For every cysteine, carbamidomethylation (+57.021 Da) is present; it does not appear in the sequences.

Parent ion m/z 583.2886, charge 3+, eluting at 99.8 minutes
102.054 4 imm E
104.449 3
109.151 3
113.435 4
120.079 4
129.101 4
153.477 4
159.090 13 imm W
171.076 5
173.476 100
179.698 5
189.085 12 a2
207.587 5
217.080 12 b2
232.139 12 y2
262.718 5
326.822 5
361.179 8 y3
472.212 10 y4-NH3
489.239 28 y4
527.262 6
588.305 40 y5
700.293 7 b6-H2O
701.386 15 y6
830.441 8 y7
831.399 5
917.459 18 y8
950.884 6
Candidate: SEWSDLLSELVQEGR (prob. 99%)
PTMs: none | Molecular formula: C75H118N20O28 | Calculated mass: 1746.8424 Da | Mass error: +0.9 ppm | Bond coverage: 8 of 14 | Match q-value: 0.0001 | Source protein: ATP-dependent 6-phosphofructokinase (ROHU_023134, A0A498N2N2) | Residues: 129-143 | Protein's organism: Labeo rohita | Neutral mass: 1746.844 Da | Order not shown by the fragments: S1-E2, W3-L7, G14-R15

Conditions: Biological source: Labeo rohita. Digestion was done with trypsin. The peptide ions were fragmented by HCD; the mass spectrometer was Orbitrap Fusion.